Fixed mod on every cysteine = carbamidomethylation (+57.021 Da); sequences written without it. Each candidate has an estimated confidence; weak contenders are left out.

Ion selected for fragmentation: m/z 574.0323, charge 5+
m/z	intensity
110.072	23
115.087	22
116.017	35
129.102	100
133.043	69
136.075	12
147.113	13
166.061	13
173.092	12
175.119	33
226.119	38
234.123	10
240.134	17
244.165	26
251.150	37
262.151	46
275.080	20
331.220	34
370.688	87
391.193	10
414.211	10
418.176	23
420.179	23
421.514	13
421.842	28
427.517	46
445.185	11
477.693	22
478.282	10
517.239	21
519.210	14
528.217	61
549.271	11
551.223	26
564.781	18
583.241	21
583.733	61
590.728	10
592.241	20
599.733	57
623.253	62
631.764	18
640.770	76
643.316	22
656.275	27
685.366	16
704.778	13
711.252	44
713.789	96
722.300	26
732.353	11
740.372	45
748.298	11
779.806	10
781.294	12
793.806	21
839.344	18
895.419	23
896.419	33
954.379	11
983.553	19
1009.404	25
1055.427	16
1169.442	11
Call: KECPPSCHSDIDCPQTDKCCESR [0.99]
Monoisotopic mass: 2865.1245 Da; Precursor error: +0.2 ppm; Share of listed intensity explained: 52%; Cleavages seen: 14 of 22; Protein: WAP four-disulfide core domain protein 8 (WFDC8, Q8IUA0); Species: Homo sapiens; Measured neutral mass: 2865.125 Da; Order taken from the database: K1-C3, P4-D10
Peak labels:
immonium H	110.072
immonium C(cam)	133.043
y1	175.119
internal-PQ	226.119
b2-H2O	240.134
y2	262.151
y3	391.193
b3	418.176
y6++	420.179
y10+++	427.517
y7++	477.693
y8++	528.217
y4	551.223
y9-H2O++	583.241
y9-NH3++	583.733
b10-H2O++	590.728
y9++	592.241
b10++	599.733
y10-H2O++	631.764
y10++	640.770
b11++	656.275
b12-H2O++	704.778
y5	711.252
b12++	713.789
b13++	793.806
y6	839.344
y7	954.379
y8	1055.427

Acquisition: Organism(s): Homo sapiens. The sample: material: ejaculated spermatozoa. Digestion protease: trypsin. Fragmentation by HCD.